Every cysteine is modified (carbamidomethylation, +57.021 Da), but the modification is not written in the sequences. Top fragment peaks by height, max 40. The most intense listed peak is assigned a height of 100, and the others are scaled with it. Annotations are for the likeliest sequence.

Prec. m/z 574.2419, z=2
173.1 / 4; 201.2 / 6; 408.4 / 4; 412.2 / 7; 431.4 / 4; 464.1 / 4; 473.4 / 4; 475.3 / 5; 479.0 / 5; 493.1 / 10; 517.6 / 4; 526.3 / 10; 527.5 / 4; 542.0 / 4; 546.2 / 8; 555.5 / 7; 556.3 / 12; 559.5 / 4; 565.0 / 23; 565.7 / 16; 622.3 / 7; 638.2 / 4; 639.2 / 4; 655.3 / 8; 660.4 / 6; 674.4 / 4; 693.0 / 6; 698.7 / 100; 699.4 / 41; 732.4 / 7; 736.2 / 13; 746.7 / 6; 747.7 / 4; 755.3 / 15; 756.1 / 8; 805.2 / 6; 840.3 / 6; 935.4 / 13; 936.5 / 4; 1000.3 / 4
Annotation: b4 at 412.2, y4 at 493.1, b5 at 526.3, p-18^2 at 565.0, y5 at 622.3, b6 at 655.3, y6 at 736.2, b9 at 1000.3
Top candidate: LNALNEDDDE (90%)
Formula: C45H70N12O23
Precursor mass error: +1.4 ppm
Bond coverage: 4 of 9
Protein match: Large ribosomal subunit protein uL18 C-terminal eukaryotes domain-containing protein (KP509_24G049300, A0A8T2RV76)
Protein positions: 284-293
Organism: Ceratopteris richardii
Stretches of unproven order: L1-L4

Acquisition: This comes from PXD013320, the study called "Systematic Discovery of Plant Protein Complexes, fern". organism=Ceratopteris richardii. Sample conditions: run type: fraction series; material: frond extract; extract: native extract, size exclusion chromatography. The protein sample was treated with trypsin for digestion. The instrument in this experiment was Orbitrap Fusion. Fragment m/z values are accurate only to about 0.5.